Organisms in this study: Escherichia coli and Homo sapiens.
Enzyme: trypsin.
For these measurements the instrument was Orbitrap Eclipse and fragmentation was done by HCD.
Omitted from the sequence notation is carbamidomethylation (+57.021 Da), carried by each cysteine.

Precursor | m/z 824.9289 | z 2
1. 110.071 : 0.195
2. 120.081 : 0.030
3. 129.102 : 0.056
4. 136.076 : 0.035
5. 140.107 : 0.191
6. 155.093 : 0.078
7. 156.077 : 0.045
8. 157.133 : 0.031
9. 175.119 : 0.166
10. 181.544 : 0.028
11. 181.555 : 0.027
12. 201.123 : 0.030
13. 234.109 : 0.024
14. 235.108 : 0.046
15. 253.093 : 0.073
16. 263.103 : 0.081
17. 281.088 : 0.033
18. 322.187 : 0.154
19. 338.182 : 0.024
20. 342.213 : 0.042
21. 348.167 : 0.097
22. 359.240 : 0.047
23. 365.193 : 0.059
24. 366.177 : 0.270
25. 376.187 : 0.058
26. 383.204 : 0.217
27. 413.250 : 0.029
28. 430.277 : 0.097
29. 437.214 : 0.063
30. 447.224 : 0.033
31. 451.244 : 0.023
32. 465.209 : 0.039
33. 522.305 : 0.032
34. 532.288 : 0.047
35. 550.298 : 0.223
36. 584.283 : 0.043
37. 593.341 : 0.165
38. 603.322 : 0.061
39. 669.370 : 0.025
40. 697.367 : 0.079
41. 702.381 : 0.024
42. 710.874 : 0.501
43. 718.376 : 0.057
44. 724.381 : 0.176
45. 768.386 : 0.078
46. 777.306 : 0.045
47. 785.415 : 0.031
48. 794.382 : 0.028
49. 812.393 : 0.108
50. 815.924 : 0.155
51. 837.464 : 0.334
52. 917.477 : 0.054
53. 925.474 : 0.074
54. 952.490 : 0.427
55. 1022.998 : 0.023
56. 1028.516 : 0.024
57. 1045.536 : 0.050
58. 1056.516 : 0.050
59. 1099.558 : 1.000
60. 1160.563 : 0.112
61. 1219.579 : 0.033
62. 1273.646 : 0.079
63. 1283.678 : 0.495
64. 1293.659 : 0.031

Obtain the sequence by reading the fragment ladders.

The precursor is at m/z 824.9289, its charge is 2+, and its neutral mass is 1647.843 Da.

y ions read from the C-terminal end; the starting point is water plus a proton (19.018):
y1 175.119: +156.101 = R
y ion 359.240: +184.121 = a gap that fits A + L/I (order open)
y ion 430.277: +71.037 = A
y ion 593.341: +163.064 = Y
y ion 724.381: +131.040 = M
y ion 837.464: +113.083 = L/I
y ion 952.490: +115.026 = D
y ion 1099.558: +147.068 = F
y ion 1283.678: +184.120 = a gap that fits A + L/I (order open)
From the last y ion to the whole peptide (MH+): 365.17 = a gap, not read here

b series, read from the N-terminus, starting from a proton (1.007):
b ion 366.177: +365.170 = a gap, not read here
b ion 550.298: +184.121 = a gap that fits A + L/I (order open)
b ion 697.367: +147.069 = F
b ion 812.393: +115.026 = D
b ion 925.474: +113.081 = L/I
b ion 1056.516: +131.042 = M
b ion 1219.579: +163.063 = Y
The last b ion falls 411.26 short of MH+ minus water, which corresponds to a gap, not read here

Result: (365.170 Da)(184.121 Da)FDLMYA(184.121 Da)R, incomplete where a mass is shown. Mass does not tell L from I, so L stands for either.

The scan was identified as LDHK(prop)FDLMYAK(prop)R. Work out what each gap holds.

365.170 Da is LDH, whose residues add up to 365.170.
184.121 Da is K(prop), whose residues add up to 184.121.
184.121 Da is K(prop), whose residues add up to 184.121.
The peptide's calculated mass is 1647.844 Da.

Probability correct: 90%
Interpreted peaks: y8 = 1099.558, y10++ = 710.874, y9 = 1283.678, y7 = 952.490, y6 = 837.464, b3 = 366.177, b4 = 550.298, immonium H = 110.071, y5 = 724.381, y1 = 175.119, y4 = 593.341, p-H2O++ = 815.924, internal HK(prop) = 322.187, b6 = 812.393, b3-H2O = 348.167, y3 = 430.277, internal FD = 263.103, b5 = 697.367, y11++ = 768.386, b7 = 925.474, internal DH = 253.093, internal DHK(prop) = 437.214, internal FDL = 376.187, b8 = 1056.516, y2 = 359.240, b4-H2O = 532.288, internal YA = 235.108, internal DHK(prop)F = 584.283, y2-NH3 = 342.213, immonium Y = 136.076, internal K(prop)FD = 447.224, b9 = 1219.579, a4 = 522.305, immonium F = 120.081, a2 = 201.123, y3-NH3 = 413.250, b6-H2O = 794.382, a5 = 669.370, a8 = 1028.516, a3 = 338.182